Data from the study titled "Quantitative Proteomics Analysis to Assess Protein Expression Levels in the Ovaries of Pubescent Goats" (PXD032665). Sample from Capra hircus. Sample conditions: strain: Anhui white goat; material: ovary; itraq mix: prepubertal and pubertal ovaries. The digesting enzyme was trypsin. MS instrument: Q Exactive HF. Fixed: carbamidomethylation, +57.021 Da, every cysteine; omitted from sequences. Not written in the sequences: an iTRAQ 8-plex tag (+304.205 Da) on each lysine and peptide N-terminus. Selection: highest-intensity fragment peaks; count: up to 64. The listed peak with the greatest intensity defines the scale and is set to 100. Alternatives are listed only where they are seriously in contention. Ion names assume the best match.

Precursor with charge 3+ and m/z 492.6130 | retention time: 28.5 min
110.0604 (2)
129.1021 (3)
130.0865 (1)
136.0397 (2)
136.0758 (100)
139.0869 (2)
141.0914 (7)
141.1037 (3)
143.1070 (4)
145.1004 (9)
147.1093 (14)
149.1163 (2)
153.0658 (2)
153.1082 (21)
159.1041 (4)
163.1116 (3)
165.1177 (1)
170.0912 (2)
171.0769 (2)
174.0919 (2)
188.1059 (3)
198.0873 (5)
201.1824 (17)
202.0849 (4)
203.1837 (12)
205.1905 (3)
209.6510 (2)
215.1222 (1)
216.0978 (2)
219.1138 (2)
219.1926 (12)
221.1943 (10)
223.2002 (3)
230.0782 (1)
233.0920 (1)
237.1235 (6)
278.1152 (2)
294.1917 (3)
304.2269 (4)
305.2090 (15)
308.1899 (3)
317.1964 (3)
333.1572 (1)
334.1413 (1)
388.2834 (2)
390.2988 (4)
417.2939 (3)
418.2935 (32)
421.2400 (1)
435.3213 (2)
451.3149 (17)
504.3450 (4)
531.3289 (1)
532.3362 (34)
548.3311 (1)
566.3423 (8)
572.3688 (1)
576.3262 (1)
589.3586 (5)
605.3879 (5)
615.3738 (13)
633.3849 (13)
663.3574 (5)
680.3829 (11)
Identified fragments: 451.3149: y1 +K; 566.3423: y2 +D; 680.3829: y3 +N; 418.2935: b1 +L; 532.3362: b2 +N; 633.3849: b3 +T; 548.3311: y2-H2O; 663.3574: y3-NH3; 615.3738: b3-H2O; 390.2988: a1; 504.3450: a2; 605.3879: a3; 198.0873: NT-H2O internal; 216.0978: NT internal; 136.0758: imm Y; 305.2090: cleaved tag
Call: LNTYNDK (99%)
Mods: only the fixed ones | Bonds covered: 6 of 6 | Neutral mass: 1474.817 Da | Residues the ladder does not order: none